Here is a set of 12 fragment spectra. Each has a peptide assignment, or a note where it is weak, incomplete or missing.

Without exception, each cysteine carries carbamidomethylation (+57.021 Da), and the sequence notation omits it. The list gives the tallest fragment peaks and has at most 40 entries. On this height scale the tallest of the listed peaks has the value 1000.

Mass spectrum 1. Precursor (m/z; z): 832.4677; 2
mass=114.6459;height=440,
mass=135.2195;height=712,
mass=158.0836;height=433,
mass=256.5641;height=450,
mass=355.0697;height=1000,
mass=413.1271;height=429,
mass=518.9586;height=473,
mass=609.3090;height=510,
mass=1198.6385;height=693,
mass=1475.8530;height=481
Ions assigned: 609.3090 [y5] | 1198.6385 [y11]
Peptide: IPVGVGFGISKPEHAR
How sure: low, 60%

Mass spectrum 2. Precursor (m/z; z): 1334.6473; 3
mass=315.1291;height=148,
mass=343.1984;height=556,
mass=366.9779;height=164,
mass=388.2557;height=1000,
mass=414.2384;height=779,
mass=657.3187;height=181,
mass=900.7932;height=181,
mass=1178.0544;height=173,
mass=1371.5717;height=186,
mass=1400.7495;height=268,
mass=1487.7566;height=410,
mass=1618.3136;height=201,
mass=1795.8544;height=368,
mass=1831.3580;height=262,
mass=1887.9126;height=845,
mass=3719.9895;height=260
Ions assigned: 388.2557 [y3 +KLQ] | 1400.7495 [y12] | 1487.7566 [y13 +S] | 343.1984 [b3 +TQI] | 414.2384 [b4 +A] | 657.3187 [b7 +AGD] | 315.1291 [int. AAGD]
Peptide: TQIAAGDILQFESGDHDKYFMFSPTGTWDEIIKLQ
How sure: low, 60%

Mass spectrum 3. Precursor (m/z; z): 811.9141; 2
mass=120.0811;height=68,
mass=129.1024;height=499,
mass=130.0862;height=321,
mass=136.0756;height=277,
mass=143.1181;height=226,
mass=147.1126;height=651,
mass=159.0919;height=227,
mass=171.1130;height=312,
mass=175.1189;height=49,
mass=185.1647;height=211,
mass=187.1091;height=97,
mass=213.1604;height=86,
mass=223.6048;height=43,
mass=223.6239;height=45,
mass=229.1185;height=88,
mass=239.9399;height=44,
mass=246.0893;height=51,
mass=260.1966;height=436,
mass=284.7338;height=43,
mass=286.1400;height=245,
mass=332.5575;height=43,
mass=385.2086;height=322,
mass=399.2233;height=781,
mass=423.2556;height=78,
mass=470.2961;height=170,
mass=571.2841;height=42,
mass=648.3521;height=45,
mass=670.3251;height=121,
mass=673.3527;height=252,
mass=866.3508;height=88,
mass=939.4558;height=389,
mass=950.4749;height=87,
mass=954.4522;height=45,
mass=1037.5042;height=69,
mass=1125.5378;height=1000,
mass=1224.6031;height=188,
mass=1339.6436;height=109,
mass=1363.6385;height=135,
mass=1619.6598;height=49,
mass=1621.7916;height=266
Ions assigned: 147.1126 [y1 +K] | 260.1966 [y2 +L] | 1363.6385 [b12] | 129.1024 [y1-H2O] | 130.0862 [y1-NH3] | 120.0811 [imm F]
Peptide: KVQDAIFACQDSLK
How sure: low, 60%

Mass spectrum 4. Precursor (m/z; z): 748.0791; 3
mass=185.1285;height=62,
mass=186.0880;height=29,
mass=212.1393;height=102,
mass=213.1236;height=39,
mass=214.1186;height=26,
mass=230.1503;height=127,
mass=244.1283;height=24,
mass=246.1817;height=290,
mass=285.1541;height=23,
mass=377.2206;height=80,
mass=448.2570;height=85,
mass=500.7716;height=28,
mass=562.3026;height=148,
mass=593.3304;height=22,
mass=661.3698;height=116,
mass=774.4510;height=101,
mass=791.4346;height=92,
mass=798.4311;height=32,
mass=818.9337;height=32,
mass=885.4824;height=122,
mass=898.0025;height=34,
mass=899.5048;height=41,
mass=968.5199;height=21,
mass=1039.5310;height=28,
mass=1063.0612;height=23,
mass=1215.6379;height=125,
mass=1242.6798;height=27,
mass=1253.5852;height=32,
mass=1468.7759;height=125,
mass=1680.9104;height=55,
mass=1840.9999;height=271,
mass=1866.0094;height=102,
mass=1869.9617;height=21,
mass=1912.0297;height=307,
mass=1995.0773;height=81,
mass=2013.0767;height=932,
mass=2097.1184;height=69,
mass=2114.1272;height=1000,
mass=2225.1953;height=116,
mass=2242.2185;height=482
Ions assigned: 246.1817 [y2 +VK] | 377.2206 [y3 +M] | 448.2570 [y4 +A] | 562.3026 [y5 +N] | 661.3698 [y6 +V] | 774.4510 [y7 +L] | 1215.6379 [y12] | 885.4824 [y17²⁺] | 1840.9999 [y18 +A] | 1912.0297 [y19 +A] | 2013.0767 [y20 +T] | 2114.1272 [y21 +T] | 230.1503 [b2 +KT] | 593.3304 [b12²⁺] | 1242.6798 [b13 +G] | 1468.7759 [b15 +PE] | 791.4346 [b16²⁺ +L] | 1680.9104 [b17 +V] | 1866.0094 [b19 +NA] | 1995.0773 [y20-H2O] | 2097.1184 [y21-NH3] | 212.1393 [b2-H2O] | 213.1236 [b2-NH3] | 2242.2185 [prec] | 185.1285 [int. AI] | 186.0880 [int. NA] | 214.1186 [int. VN] | 244.1283 [int. TAA] | 285.1541 [int. VNA]
Peptide: KTTAAIIRGDGTGPELVNAMVK
How sure: very high, 99%

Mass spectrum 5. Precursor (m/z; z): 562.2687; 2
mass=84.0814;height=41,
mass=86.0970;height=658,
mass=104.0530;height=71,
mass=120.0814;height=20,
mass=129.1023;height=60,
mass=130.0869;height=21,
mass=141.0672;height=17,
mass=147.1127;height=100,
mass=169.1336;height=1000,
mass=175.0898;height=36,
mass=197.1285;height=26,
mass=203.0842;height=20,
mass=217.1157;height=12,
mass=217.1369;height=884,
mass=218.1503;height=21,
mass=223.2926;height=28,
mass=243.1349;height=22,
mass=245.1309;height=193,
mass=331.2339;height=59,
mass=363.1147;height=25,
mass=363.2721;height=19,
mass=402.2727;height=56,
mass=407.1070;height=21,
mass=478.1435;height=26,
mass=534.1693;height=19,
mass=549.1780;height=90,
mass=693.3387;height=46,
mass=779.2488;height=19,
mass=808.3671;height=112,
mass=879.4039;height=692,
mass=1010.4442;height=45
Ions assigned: 147.1127 [y1 +K] | 218.1503 [y2 +A] | 331.2339 [y3 +L] | 402.2727 [y4 +A] | 693.3387 [y6 +CM] | 808.3671 [y7 +D] | 879.4039 [y8 +A] | 1010.4442 [y9 +M] | 245.1309 [b2 +LM] | 129.1023 [y1-H2O] | 130.0869 [y1-NH3] | 217.1369 [a2] | 175.0898 [int. MA-CO] | 203.0842 [int. MA] | 363.1147 [int. CMA] | 407.1070 [int. DCM] | 478.1435 [int. MADC] | 84.0814 [imm K-NH3] | 86.0970 [imm L/I] | 104.0530 [imm M]
Peptide: LMADCMALAK
How sure: very high, 99%

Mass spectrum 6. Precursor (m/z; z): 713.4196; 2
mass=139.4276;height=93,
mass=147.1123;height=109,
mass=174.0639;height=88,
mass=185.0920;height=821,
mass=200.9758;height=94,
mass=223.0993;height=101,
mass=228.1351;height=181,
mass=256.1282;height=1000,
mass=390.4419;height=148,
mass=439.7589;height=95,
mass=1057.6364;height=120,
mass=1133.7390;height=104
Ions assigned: 147.1123 [y1 +K] | 1057.6364 [y9] | 185.0920 [b2 +(+42.01)-AA] | 256.1282 [b3 +A] | 228.1351 [a3]
Peptide: (+42.01)-AAAIDELKALLQK
How sure: high, 90%

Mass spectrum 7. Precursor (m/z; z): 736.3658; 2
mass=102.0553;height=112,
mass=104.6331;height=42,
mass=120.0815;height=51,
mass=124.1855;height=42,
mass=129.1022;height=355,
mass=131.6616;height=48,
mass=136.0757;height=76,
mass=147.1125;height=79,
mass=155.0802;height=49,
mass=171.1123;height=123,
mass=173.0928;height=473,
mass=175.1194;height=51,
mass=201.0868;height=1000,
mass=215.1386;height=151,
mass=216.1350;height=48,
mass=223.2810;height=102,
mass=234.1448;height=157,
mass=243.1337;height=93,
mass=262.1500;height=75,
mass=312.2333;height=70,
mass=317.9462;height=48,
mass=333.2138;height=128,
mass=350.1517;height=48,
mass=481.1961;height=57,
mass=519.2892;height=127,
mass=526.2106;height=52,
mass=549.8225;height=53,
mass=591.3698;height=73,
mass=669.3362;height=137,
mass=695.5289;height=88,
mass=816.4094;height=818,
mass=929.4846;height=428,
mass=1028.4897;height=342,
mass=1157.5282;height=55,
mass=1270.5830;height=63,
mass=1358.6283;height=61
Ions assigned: 175.1194 [y1 +R] | 262.1500 [y2 +S] | 669.3362 [y5 +YLM] | 816.4094 [y6 +F] | 929.4846 [y7 +I] | 1358.6283 [y11] | 171.1123 [b2 +IG] | 526.2106 [b5-NH3] | 102.0553 [imm E] | 120.0815 [imm F] | 136.0757 [imm Y]
Peptide: IGEDQIFYLMSR
How sure: very high, 99%

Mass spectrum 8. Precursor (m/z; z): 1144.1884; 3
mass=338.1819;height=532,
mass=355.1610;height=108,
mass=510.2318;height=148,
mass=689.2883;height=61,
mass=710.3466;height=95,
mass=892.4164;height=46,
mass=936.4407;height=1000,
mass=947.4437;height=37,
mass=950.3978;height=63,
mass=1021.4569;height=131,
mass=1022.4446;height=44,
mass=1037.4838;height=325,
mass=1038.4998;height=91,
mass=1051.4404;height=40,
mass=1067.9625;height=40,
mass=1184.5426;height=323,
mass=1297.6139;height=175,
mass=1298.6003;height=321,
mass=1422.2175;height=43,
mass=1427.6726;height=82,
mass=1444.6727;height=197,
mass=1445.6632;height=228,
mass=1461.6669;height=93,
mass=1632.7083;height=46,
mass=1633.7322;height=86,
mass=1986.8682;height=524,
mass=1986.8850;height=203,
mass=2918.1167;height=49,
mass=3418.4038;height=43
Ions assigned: 338.1819 [y2 +YR] | 510.2318 [y4 +GD] | 710.3466 [y6 +SL] | 936.4407 [y8 +PE] | 1037.4838 [y9 +T] | 1298.6003 [y11 +NF] | 1461.6669 [y12 +Y] | 1986.8850 [y17] | 892.4164 [b9] | 1021.4569 [b10 +E] | 1297.6139 [b12 +YL] | 1444.6727 [b13 +F] | 355.1610 [int. PQE] | 689.2883 [int. PQEGNY]
Peptide: ASDGTKANFEYLFPQEGNYNFTPESLGDYR
How sure: high, 90%

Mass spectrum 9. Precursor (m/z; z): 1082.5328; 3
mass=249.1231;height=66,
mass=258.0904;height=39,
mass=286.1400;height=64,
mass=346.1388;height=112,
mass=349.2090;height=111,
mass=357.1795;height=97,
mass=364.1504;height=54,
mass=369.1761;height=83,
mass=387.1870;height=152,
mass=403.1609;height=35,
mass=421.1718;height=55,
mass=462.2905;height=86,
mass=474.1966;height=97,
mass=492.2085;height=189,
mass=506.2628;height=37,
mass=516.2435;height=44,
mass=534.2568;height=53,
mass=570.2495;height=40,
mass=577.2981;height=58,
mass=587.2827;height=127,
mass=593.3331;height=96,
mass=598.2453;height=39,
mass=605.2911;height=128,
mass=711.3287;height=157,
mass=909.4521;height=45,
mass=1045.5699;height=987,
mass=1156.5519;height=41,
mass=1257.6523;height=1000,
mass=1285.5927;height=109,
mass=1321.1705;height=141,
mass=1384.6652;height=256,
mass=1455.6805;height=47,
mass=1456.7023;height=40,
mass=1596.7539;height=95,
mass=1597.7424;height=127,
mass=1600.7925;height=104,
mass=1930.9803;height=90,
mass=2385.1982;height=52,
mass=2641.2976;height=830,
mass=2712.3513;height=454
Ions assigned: 349.2090 [y3 +TTK] | 462.2905 [y4 +I] | 593.3331 [y5 +M] | 1045.5699 [y9] | 1257.6523 [y11 +PD] | 1600.7925 [y14 +DEV] | 1930.9803 [y17 +TTK] | 2641.2976 [y23] | 2712.3513 [y24 +A] | 286.1400 [b3 +GID] | 387.1870 [b4 +T] | 534.2568 [b5 +F] | 605.2911 [b6 +A] | 369.1761 [b4-H2O] | 516.2435 [b5-H2O] | 587.2827 [b6-H2O] | 506.2628 [a5] | 577.2981 [a6] | 249.1231 [int. TF] | 258.0904 [int. PC] | 346.1388 [int. DTF-H2O] | 364.1504 [int. DTF] | 598.2453 [int. PCGPW] | 711.3287 [int. PCGPWI]
Peptide: GIDTFAPCGPWITTKDEVPDPQNLMITTK
How sure: high, 90%

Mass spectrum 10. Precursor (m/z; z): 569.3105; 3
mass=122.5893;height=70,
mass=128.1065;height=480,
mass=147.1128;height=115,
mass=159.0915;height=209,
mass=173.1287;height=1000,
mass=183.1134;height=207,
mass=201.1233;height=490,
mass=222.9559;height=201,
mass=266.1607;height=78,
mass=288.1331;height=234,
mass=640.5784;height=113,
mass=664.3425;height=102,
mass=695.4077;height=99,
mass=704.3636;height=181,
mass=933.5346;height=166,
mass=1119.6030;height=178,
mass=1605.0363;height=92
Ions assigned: 147.1128 [y1 +K] | 933.5346 [y9] | 1119.6030 [y10 +W] | 201.1233 [b2 +VT] | 266.1607 [y2-H2O] | 183.1134 [b2-H2O] | 173.1287 [a2] | 288.1331 [int. TW] | 159.0915 [imm W]
Peptide: VTVTWWTHAIGGLHK
How sure: high, 90%

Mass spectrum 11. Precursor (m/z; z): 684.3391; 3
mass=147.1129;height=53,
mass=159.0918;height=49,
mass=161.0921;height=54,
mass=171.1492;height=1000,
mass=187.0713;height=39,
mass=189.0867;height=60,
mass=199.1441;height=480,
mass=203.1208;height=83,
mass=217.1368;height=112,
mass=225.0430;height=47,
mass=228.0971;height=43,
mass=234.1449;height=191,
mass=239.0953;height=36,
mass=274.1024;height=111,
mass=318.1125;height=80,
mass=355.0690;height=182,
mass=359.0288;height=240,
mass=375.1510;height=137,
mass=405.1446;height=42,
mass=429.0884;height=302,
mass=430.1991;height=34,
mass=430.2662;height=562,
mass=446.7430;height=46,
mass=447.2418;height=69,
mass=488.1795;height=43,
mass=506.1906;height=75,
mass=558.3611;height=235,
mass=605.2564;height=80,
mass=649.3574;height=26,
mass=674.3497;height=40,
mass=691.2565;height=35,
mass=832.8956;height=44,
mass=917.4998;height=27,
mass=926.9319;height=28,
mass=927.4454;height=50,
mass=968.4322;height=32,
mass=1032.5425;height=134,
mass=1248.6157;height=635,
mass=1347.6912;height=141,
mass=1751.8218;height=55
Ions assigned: 147.1129 [y1 +K] | 234.1449 [y2 +S] | 430.2662 [y4 +PV] | 558.3611 [y5 +K] | 1032.5425 [y9] | 1248.6157 [y11 +SE] | 1347.6912 [y12 +V] | 674.3497 [y12²⁺] | 832.8956 [y15²⁺ +GEM] | 1751.8218 [y16 +S] | 926.9319 [y17²⁺ +T] | 199.1441 [b2 +VV] | 171.1492 [a2] | 161.0921 [int. TS-CO] | 187.0713 [int. GE] | 189.0867 [int. TS] | 274.1024 [int. SGE] | 318.1125 [int. GEM] | 375.1510 [int. TSGE] | 405.1446 [int. SGEM]
Peptide: VVTSGEMVSEDEMVKPVSK
How sure: very high, 99%

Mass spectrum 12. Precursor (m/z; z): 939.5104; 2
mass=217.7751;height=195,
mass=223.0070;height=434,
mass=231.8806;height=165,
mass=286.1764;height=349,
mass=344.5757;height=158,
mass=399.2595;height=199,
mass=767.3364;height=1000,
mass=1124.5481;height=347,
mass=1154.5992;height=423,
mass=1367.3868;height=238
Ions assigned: 767.3364 [y6] | 1124.5481 [y9 +PFI] | 286.1764 [b3 +TLA] | 399.2595 [b4 +I]
Peptide: TLAILLEPFIPFSCEK
How sure: high, 90%

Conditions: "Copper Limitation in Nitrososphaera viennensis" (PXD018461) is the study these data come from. Sample origin: Nitrososphaera viennensis EN76. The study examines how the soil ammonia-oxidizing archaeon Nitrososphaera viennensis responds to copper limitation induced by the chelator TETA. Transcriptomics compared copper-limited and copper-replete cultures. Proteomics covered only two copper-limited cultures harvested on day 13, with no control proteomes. Digestion of the proteins employed trypsin. Mass spectrometer: Q Exactive Plus. Processing: isotope clusters collapsed and converted to charge 1; other peaks left as measured.